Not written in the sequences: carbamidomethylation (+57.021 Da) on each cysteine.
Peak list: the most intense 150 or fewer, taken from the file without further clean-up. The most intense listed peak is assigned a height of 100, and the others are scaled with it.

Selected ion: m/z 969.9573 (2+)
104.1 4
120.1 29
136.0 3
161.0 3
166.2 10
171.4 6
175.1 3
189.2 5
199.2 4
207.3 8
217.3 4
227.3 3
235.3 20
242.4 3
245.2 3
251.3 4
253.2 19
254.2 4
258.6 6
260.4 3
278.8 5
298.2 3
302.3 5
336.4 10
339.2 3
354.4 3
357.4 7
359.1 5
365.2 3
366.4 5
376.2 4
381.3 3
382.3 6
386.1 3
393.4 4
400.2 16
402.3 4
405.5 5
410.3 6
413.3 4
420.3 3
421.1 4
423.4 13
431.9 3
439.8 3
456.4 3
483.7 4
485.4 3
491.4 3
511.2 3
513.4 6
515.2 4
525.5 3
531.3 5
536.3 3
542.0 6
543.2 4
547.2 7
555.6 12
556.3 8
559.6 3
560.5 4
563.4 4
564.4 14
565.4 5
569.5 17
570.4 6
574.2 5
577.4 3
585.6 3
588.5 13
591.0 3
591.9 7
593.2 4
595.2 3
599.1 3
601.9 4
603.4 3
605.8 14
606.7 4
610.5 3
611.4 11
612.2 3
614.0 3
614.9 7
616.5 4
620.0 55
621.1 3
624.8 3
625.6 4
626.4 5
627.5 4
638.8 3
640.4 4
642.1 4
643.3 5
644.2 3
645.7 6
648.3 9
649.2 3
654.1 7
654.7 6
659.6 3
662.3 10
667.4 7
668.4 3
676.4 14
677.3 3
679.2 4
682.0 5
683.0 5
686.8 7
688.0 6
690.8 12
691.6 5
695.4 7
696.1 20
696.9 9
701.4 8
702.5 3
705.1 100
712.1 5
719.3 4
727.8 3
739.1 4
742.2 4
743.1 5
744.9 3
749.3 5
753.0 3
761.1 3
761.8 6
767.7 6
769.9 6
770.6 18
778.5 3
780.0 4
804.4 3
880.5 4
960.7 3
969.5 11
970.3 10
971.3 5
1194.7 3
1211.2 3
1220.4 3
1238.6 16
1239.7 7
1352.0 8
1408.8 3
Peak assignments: y1 (166.2), y2 (253.2), y3 (400.2), y4 (531.3), y5 (588.5), y6 (701.4), b2 (199.2), b8 (880.5), b11 (1238.6), b11++ (620.0), b12++ (676.4), b13 (1408.8), b13++ (705.1), b14++ (770.6), y2-H2O (235.3), y3-H2O (382.3), b4-H2O (339.2), b7-H2O (749.3), imm(M) (104.1), imm(F) (120.1), y6 13C (702.5), b11 13C (1239.7)
Putative peptide: TPGTWSHITEQIGMFSF
Estimated probability: 0.99
Alternatives: n/a
PTMs: none
Calculated monoisotopic mass: 1937.8982 Da
Bond coverage: 8 of 16
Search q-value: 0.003
Species: Mus musculus
Neutral mass: 1937.900 Da
Specificity: one end was not made by the enzyme

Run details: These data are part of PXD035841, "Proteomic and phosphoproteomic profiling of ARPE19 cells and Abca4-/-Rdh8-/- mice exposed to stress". Species in the dataset: Homo sapiens and Mus musculus. Protease: trypsin. Recorded with HCD fragmentation (instrument: Orbitrap Fusion Lumos). MS2 resolution: low (0.5 m/z tolerance).